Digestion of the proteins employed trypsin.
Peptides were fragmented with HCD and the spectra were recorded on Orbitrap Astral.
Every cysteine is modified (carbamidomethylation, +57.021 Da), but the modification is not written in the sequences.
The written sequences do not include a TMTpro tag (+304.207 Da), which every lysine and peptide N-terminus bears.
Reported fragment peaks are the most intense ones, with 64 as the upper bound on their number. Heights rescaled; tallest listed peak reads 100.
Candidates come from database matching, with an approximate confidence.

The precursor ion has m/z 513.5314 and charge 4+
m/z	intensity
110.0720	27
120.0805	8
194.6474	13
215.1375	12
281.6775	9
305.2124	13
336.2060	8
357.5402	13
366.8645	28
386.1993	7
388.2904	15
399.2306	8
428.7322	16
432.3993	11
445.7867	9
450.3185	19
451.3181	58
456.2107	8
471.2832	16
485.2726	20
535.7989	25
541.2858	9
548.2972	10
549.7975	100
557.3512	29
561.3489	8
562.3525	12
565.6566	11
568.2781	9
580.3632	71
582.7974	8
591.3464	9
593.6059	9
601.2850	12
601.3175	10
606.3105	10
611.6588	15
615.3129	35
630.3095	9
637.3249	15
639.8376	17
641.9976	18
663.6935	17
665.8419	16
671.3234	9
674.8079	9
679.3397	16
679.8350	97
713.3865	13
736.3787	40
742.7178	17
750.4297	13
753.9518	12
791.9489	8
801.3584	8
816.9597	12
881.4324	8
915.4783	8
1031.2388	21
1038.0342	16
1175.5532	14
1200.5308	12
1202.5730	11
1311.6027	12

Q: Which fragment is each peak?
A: 110.0720 (immonium H), 281.6775 (y2-H2O(2+)), 305.2124 (intact tag), 366.8645 (b6(3+)), 428.7322 (b4(2+)), 451.3181 (y1), 485.2726 (b5(2+)), 541.2858 (b6-NH3(2+)), 549.7975 (b6(2+)), 562.3525 (y2-H2O), 580.3632 (y2), 606.3105 (b7-H2O(2+)), 615.3129 (b7(2+)), 671.3234 (b8-NH3(2+)), 679.8350 (b8(2+)), 736.3787 (b9(2+))

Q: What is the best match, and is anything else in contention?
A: EREHLEMELEK
Est. probability: 99%

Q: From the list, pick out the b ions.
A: b4, b5, b6, b7, b8 and b9.

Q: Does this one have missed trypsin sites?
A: 1 in total, after R2.

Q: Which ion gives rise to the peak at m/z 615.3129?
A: m/z: 615.3129 | Ion: b7(2+) | Description: the first 7 residues (EREHLEM), charge 2+

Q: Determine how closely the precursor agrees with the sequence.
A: The deviation from the calculated m/z of 513.5326 is -2.4 ppm.